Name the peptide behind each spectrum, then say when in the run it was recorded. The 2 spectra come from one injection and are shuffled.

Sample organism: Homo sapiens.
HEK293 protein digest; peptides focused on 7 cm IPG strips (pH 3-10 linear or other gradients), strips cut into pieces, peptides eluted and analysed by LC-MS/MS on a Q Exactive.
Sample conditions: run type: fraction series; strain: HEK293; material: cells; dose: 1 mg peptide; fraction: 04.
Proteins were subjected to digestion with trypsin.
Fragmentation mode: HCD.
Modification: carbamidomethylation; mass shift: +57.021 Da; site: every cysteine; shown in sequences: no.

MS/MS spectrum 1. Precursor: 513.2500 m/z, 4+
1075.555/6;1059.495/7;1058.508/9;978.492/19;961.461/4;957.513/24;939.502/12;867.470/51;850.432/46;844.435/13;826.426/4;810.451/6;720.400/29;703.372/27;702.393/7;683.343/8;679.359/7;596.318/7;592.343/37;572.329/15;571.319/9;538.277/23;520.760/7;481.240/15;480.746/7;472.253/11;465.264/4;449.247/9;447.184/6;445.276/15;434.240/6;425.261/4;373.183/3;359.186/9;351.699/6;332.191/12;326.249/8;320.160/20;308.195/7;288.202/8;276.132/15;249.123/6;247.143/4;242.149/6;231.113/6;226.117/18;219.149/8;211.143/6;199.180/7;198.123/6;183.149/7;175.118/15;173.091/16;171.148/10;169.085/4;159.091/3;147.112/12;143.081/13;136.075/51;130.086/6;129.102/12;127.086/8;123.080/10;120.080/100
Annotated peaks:
mz,ion
175.118,y1 +R
288.202,y2 +L
425.261,y3 +H
572.329,y4 +F
703.372,y5 +M
850.432,y6 +F
978.492,y7 +Q
1075.555,y8 +P
538.277,y8++
359.186,y8+++
961.461,y7-NH3
481.240,y7-NH3++
447.184,b4-H2O
198.123,internal-PQ-CO
226.117,internal-PQ
231.113,internal-TF-H2O
249.123,internal-TF
276.132,internal-QF
373.183,internal-PQF
120.080,F immonium
136.075,Y immonium
Sequences that fit:
- FSETFSLYPQFMFHLR (prob. 99%)
Retention time: 126.5 min

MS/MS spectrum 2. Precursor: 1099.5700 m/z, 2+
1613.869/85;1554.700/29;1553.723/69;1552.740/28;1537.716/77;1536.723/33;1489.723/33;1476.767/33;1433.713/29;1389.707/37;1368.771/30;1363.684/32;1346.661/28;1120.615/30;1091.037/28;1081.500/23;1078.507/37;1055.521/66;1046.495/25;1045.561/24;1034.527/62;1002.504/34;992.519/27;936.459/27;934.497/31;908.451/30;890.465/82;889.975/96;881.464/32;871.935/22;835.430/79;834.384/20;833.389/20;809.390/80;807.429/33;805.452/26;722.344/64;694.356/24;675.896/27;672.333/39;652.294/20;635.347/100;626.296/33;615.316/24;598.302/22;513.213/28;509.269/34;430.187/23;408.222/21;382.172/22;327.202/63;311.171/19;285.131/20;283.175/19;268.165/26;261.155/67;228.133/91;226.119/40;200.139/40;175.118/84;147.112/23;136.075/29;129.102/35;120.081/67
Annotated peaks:
mz,ion
147.112,y1 +K
261.155,y2 +N
408.222,y3 +F
509.269,y4 +T
672.333,y5 +Y
809.390,y6 +H
908.451,y7 +V
1120.615,y9 +IV
1363.684,y11 +QD
1476.767,y12 +I
1613.869,y13 +H
807.429,y13++
871.935,y14++ +Q[Deamidated]
936.459,y15++ +E
228.133,b2 +NL
327.202,b3 +V
722.344,b6 +EQ[Deamidated]H
835.430,b7 +I
1078.507,b9 +QD
129.102,y1-H2O
890.465,y7-H2O
1346.661,y11-NH3
200.139,a2
1091.037,precursor-NH3++
120.081,F immonium
136.075,Y immonium
Sequences that fit:
- NLVEQ[Deamidated]HIQDIVVHYTFNK (prob. 90%)
Retention time: 98.1 min